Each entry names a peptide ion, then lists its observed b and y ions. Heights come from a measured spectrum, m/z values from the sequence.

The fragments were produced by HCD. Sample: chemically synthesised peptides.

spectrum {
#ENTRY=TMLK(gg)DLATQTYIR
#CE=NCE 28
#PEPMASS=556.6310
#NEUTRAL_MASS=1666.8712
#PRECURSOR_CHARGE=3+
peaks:
175.119;0.18 y1
233.095;0.66 b2
288.203;0.08 y2
340.690;0.04 y5^2
346.180;0.09 b3
352.176;0.05 b5^2
391.214;0.22 y6^2
408.718;0.05 b6^2
451.266;0.34 y3
494.760;0.05 b8^2
552.314;1.00 y4
588.317;0.07 b4
661.857;0.37 y10^2
680.373;0.73 y5
718.399;0.90 y11^2
781.420;0.81 y6
816.428;0.11 b6
852.457;0.35 y7
887.466;0.24 b7
965.541;0.12 y8
988.513;0.07 b8
1080.568;0.27 y9
}

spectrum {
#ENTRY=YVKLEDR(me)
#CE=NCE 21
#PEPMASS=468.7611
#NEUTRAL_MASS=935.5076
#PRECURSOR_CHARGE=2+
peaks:
189.135;0.10 y1
263.139;0.23 b2
304.162;0.08 y2
337.695;1.00 y5^2
387.229;0.16 y6^2
391.234;0.03 b3
433.204;0.19 y3
504.318;0.06 b4
546.288;0.39 y4
633.361;0.08 b5
674.383;0.75 y5
748.388;0.06 b6
773.452;0.03 y6
}

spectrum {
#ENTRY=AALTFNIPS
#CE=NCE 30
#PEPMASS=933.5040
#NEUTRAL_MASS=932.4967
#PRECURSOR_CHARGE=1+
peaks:
203.103;0.62 y2
256.166;0.28 b3
357.213;0.49 b4
504.282;0.33 b5
618.325;0.76 b6
731.409;1.00 b7
}

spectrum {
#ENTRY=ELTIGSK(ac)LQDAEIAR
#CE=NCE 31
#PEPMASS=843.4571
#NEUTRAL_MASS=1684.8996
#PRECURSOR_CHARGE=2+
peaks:
175.119;0.06 y1
243.134;0.14 b2
246.156;0.08 y2
344.182;0.19 b3
359.240;0.09 y3
488.283;0.05 y4
543.301;0.02 y9^2
559.320;0.20 y5
586.817;0.01 y10^2
615.328;0.02 y11^2
671.870;0.05 y12^2
674.347;0.17 y6
722.394;0.02 y13^2
771.425;0.01 b7
802.405;0.37 y7
915.489;0.40 y8
1085.595;0.16 y9
1172.627;0.23 y10
1229.648;1.00 y11
1342.733;0.15 y12
1443.780;0.08 y13
}

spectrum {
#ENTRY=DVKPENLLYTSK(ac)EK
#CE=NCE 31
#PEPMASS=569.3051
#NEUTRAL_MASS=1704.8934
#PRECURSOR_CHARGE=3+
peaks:
147.113;0.01 y1
215.103;0.03 b2
276.155;0.02 y2
342.172;0.02 b6^2
343.198;0.01 b3
398.714;0.02 b7^2
399.206;0.02 y6^2
446.261;0.11 y3
533.293;0.27 y4
634.341;0.47 y5
683.336;0.40 b6
746.406;0.03 y12^2
780.401;0.02 b13^2
796.420;0.46 b7
797.404;1.00 y6
909.504;0.09 b8
910.488;0.15 y7
}

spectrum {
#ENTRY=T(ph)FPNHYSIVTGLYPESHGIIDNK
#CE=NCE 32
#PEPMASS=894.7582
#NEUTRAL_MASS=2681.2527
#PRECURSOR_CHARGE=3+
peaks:
147.113;0.10 y1
261.156;0.26 y2
376.183;0.09 y3
489.267;0.11 y4
555.283;0.44 y10^2
602.351;0.03 y5
636.815;0.17 y11^2
659.372;0.16 y6
721.867;0.04 y13^2
796.431;0.12 y7
883.463;0.15 y8
1012.506;0.12 y9
1109.559;1.00 y10
1272.622;0.22 y11
1442.727;0.06 y13
1543.775;0.06 y14
}

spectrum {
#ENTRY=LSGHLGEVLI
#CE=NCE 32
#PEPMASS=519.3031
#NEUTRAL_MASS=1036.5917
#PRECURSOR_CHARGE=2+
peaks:
132.102;0.49 y1
201.123;0.03 b2
245.186;0.25 y2
347.680;0.03 b7^2
395.204;0.16 b4
397.214;0.05 b8^2
508.288;0.20 b5
565.309;0.08 b6
694.352;0.64 b7
793.420;1.00 b8
906.504;0.22 b9
924.515;0.02 y9
}

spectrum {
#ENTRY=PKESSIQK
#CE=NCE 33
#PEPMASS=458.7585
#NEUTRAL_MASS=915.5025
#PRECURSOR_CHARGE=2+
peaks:
147.113;0.50 y1
226.155;0.40 b2
275.171;0.28 y2
355.198;0.15 b3
388.255;0.07 y3
410.232;0.32 y7^2
442.230;0.04 b4
475.287;0.09 y4
529.262;0.12 b5
562.320;0.35 y5
642.346;0.20 b6
691.362;1.00 y6
770.404;0.11 b7
819.457;0.60 y7
}

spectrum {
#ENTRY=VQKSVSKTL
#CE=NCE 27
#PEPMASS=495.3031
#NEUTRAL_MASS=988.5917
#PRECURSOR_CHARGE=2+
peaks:
132.102;0.03 y1
228.134;0.64 b2
233.150;0.30 y2
356.229;0.05 b3
361.245;0.06 y3
379.232;0.08 b7^2
381.740;0.19 y7^2
429.756;0.35 b8^2
443.261;0.06 b4
445.769;0.21 y8^2
448.277;0.12 y4
542.330;0.07 b5
547.345;0.07 y5
629.362;0.05 b6
634.377;0.42 y6
757.457;0.23 b7
762.472;1.00 y7
858.504;0.03 b8
890.531;0.06 y8
}

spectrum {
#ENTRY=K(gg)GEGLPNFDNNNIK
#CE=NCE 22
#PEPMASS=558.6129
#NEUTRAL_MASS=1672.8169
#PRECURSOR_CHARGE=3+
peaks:
147.113;0.04 y1
260.197;0.02 y2
300.167;0.02 b2
348.687;0.06 b6^2
374.240;0.01 y3
405.709;0.06 b7^2
429.209;0.02 b3
432.714;0.12 y7^2
479.243;0.08 b8^2
486.231;0.07 b4
488.283;0.04 y4
536.757;0.03 b9^2
538.262;0.85 y9^2
599.315;1.00 b5
602.326;0.17 y5
696.367;0.02 b6
707.821;0.02 b12^2
717.353;0.33 y6
764.363;0.02 b13^2
810.410;0.21 b7
864.421;0.21 y7
978.464;0.09 y8
1075.517;0.03 y9
}

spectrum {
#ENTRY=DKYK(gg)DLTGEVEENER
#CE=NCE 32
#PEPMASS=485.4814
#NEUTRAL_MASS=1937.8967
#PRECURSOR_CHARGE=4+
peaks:
175.119;0.27 y1
209.606;0.02 y3^2
244.129;0.13 b2
304.162;0.20 y2
325.169;0.01 b4^2
382.682;0.01 b5^2
388.183;0.03 y6^2
407.193;0.08 b3
418.204;0.64 y3
439.224;0.02 b6^2
489.748;0.09 b7^2
518.259;0.09 b8^2
547.247;1.00 y4
582.780;0.14 b9^2
632.314;0.04 b10^2
649.330;0.08 b4
676.290;0.60 y5
764.357;0.07 b5
775.358;0.08 y6
877.441;0.10 b6
978.489;0.09 b7
1035.510;0.08 b8
1164.553;0.15 b9
1263.622;0.01 b10
}